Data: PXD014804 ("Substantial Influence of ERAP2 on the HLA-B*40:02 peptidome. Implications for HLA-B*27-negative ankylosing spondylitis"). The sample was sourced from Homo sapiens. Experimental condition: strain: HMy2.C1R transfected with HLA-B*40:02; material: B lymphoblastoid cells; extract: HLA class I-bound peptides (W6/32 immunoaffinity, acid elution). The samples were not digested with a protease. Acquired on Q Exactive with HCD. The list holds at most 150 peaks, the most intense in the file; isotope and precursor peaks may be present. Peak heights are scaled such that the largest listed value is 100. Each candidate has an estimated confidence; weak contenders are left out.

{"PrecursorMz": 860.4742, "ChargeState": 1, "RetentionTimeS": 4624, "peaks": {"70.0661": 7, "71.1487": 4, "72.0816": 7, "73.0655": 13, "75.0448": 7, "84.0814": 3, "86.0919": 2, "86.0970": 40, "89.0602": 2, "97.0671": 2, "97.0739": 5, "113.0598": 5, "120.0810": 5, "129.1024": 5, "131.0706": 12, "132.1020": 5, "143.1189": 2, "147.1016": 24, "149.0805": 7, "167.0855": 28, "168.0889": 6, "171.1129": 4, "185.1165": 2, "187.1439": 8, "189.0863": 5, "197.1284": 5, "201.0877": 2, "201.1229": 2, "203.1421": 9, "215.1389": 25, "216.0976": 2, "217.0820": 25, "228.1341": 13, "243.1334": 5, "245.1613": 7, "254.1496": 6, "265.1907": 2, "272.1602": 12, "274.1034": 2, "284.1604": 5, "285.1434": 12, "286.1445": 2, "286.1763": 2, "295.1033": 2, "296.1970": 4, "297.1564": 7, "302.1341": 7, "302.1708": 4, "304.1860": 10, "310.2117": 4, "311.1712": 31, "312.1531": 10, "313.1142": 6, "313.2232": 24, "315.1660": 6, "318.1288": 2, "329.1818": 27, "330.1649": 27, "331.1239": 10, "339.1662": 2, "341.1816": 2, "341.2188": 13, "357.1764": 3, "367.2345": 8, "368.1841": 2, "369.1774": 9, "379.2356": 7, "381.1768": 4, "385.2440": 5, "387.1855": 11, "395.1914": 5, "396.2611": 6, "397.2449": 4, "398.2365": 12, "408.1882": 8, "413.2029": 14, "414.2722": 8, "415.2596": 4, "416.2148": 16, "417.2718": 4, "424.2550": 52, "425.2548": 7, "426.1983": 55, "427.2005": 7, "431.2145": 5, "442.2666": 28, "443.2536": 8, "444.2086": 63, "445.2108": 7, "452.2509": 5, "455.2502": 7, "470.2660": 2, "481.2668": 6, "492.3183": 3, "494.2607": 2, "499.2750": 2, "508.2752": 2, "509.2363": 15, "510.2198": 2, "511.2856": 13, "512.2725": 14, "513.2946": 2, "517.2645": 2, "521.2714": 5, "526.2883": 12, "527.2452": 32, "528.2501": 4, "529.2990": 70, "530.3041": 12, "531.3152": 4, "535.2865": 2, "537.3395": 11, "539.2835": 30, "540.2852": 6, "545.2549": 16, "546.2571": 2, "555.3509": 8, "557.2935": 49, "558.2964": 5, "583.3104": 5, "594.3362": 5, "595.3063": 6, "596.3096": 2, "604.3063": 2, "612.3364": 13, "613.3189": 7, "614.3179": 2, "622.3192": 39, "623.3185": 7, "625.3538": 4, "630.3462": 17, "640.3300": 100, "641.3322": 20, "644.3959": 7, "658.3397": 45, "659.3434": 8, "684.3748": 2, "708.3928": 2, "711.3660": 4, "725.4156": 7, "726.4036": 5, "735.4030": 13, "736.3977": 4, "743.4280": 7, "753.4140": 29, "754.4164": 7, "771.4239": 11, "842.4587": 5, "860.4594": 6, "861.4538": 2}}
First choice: SEIGGITIA
Match confidence: 99%
Mods: none
Molecular formula: C37H65N9O14
Calculated monoisotopic mass: 859.4651 Da
Matched intensity: 49%
Bonds covered: 7 of 8
Neutral mass: 859.467 Da
Peak annotations: 203.14 is y2, 304.19 is y3, 417.27 is y4, 531.32 is y6, 644.40 is y7, 217.08 is b2, 330.16 is b3, 387.19 is b4, 444.21 is b5, 557.29 is b6, 658.34 is b7, 771.42 is b8, 286.18 is y3-H2O, 369.18 is b4-H2O, 426.20 is b5-H2O, 539.28 is b6-H2O, 640.33 is b7-H2O, 753.41 is b8-H2O, 189.09 is a2, 302.17 is a3, 416.21 is a5, 529.30 is a6, 630.35 is a7, 743.43 is a8, 842.46 is parent-H2O, 228.13 is IGG internal, 254.15 is GIT-H2O internal, 272.16 is GIT internal, 329.18 is GGIT internal, 341.22 is IGGI internal, 357.18 is EIGG internal, 385.24 is GITI internal, 86.10 is L/I immonium, 427.20 is b5-H2O iso1, 445.21 is b5 iso1, 530.30 is a6 iso1, 540.29 is b6-H2O iso1, 558.30 is b6 iso1, 641.33 is b7-H2O iso1, 659.34 is b7 iso1, 754.42 is b8-H2O iso1